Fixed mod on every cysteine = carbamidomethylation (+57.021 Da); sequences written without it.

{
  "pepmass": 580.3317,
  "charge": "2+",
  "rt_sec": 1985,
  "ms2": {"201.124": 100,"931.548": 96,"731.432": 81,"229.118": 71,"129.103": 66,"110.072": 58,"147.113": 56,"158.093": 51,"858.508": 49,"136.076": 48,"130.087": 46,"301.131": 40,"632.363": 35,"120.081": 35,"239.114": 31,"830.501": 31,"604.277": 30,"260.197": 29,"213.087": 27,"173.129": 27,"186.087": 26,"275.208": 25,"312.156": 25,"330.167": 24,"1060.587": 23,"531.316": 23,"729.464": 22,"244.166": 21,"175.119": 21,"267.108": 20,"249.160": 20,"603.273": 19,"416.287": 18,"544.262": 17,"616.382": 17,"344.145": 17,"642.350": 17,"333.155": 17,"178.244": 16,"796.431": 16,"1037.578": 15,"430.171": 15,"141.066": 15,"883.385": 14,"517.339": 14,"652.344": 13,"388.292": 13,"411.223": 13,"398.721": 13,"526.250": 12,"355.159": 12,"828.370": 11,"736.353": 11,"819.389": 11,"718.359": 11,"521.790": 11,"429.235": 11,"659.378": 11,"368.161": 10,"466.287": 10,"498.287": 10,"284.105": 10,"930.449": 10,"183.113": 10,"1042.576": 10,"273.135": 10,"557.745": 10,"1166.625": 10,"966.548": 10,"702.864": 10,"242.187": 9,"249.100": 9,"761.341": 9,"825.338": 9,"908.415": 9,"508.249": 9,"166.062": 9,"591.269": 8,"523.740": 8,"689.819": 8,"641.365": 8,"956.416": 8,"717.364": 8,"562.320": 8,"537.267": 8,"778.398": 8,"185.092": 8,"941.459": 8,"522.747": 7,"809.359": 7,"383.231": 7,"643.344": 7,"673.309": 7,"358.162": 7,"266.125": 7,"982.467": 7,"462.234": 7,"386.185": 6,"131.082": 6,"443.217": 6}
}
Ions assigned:
147.113	y1
275.208	y2
388.292	y3
517.339	y4
632.363	y5
731.432	y6
830.501	y7
931.548	y8
1060.587	y9
229.118	b2
330.167	b3
429.235	b4
129.103	y1-H2O
130.087	y1-NH3
1042.576	y9-H2O
521.790	y9-H2O++
312.156	b3-H2O
411.223	b4-H2O
201.124	a2
344.145	int. VDE
358.162	int. DEI
443.217	int. VVDE
Leading candidate: VETVVDEIKK
Posterior probability: 99%
Other contenders: none
Precursor error: -0.7 ppm
Matched intensity: 39%
Observed mass: 1158.649 Da
Peptide ends: one end was not made by the enzyme
Order not shown by the fragments: none

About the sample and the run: Sample: Moorella thermoacetica ATCC 39073. Experimental condition: strain: ATCC 39073. The protein sample was treated with trypsin for digestion. Instrument: Orbitrap Fusion Lumos (fragmentation by HCD).